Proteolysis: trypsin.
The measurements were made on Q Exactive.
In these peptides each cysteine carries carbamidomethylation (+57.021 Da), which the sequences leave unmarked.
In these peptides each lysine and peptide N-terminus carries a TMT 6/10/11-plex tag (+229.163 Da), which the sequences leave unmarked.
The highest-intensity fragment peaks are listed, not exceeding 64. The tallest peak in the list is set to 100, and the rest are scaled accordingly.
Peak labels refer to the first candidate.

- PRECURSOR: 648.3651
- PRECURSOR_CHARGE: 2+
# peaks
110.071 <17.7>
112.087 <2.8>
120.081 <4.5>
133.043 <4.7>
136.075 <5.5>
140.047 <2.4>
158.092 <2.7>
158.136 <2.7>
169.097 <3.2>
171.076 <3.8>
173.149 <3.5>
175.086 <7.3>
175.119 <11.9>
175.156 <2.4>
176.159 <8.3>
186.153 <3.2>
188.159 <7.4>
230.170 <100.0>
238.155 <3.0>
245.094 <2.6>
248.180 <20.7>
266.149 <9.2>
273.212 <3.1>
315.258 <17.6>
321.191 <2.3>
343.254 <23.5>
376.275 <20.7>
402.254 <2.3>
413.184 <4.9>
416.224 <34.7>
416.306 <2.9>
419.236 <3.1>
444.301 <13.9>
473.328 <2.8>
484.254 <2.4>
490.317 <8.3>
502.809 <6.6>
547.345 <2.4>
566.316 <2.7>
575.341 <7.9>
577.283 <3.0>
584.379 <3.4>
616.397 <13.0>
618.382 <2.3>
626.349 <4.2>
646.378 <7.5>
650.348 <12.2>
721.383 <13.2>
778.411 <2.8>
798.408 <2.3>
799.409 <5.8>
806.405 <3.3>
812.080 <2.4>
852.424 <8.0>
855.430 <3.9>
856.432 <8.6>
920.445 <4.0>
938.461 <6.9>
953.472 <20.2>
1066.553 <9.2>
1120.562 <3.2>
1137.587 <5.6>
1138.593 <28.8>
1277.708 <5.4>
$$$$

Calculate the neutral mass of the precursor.
It is 1294.716 Da, since (m/z − 1.00728) × 2 gives that value.

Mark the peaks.
376.275 y1; 490.317 y2; 650.348 y3; 721.383 y4; 852.424 y5; 953.472 y6; 343.254 b1; 444.301 b2; 575.341 b3; 646.378 b4; 806.405 b5; 920.445 b6; 315.258 a1; 416.306 a2; 547.345 a3; 618.382 a4; 778.411 a5; 133.043 immonium C(cam); 230.170 cleaved tag

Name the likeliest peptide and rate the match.
LTMACNK, probability 99%